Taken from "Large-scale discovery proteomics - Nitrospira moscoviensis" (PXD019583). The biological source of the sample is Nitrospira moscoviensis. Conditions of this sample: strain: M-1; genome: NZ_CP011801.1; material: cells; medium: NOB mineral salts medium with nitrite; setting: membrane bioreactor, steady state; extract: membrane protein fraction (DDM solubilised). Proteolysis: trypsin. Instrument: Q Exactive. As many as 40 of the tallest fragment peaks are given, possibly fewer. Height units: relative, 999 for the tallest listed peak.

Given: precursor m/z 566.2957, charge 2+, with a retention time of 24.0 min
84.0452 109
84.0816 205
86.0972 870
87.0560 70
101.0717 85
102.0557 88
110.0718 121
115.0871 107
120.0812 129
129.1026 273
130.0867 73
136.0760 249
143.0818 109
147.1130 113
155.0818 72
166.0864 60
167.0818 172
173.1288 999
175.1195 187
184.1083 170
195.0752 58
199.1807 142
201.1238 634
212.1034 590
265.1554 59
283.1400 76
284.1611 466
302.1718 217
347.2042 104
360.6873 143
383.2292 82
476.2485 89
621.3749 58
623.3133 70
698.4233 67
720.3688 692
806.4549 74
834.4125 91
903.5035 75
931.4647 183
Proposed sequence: SLPNPFEATR 0.99
Elemental formula: C50H78N14O16
Calculated mass: 1130.5720 Da
Mass error: +4.3 ppm
Matched intensity: 63%
Backbone bonds with an ion: 7 of 9
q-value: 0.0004
Species: Nitrospira moscoviensis
Precursor neutral mass: 1130.577 Da
Identified fragments: 175.1195 y1 | 347.2042 y3 | 476.2485 y4 | 623.3133 y5 | 720.3688 y6 | 360.6873 y6^2 | 834.4125 y7 | 931.4647 y8 | 201.1238 b2 | 173.1288 a2 | 184.1083 internal PN-CO | 212.1034 internal PN | 84.0452 imm. E-H2O | 86.0972 imm. L/I | 87.0560 imm. N | 102.0557 imm. E | 120.0812 imm. F